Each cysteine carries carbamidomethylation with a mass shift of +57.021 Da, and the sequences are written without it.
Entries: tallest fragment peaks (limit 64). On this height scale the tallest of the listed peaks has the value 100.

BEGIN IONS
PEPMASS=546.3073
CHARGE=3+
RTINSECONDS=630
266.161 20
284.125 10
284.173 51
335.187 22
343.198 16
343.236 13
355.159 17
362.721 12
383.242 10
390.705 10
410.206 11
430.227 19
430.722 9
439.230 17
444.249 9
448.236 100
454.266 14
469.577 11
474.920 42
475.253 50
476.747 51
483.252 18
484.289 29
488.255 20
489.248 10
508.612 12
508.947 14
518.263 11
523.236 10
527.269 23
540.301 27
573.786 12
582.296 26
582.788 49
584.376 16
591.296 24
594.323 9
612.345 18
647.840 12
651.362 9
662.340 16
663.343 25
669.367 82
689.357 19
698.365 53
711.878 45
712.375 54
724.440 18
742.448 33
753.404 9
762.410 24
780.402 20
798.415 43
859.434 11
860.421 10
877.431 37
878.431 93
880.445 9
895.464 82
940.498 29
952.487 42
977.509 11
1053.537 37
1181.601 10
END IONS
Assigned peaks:
ion	m/z
y2-18	266.161
internal-GPE	284.125
y2	284.173
y6(2+)	335.187
internal-TIQ	343.198
b3	343.236
b7-18(2+)	362.721
y3	383.242
y7-18(2+)	390.705
y8-18(2+)	439.230
internal-TIQT	444.249
y8(2+)	448.236
y9(2+)	476.747
y4	484.289
y14(3+)	508.612
y14(3+) 13C	508.947
y10-18(2+)	518.263
y10(2+)	527.269
precursor-18(3+)	540.301
y11-18(2+)	582.296
y11-17(2+)	582.788
b5	584.376
y11(2+)	591.296
y5	612.345
y12(2+)	647.840
y6-18	651.362
y6	669.367
y13-18(2+)	689.357
y13(2+)	698.365
b7-18	724.440
b7	742.448
y14-18(2+)	753.404
y14(2+)	762.410
y7-18	780.402
y7	798.415
y8-17	878.431
y8	895.464
y9	952.487
y10	1053.537
y11	1181.601
Shortlist: {"LKTIQTGPEGQTVHK": 0.99}
Modifications: none; Calculated monoisotopic mass: 1635.8944 Da; Precursor mass error: +3.4 ppm; Backbone bonds with an ion: 13 of 14; Protein: Succinate--CoA ligase [ADP-forming] subunit beta (sucC, Q1D6I9); Measured neutral mass: 1635.900 Da; Order not shown by the fragments: H14-K15

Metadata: Organism: Myxococcus xanthus DK 1622. Experimental condition: strain: DK1622 background; material: cells. enzyme=trypsin. Which instrument and fragmentation? Orbitrap Exploris 480 and HCD.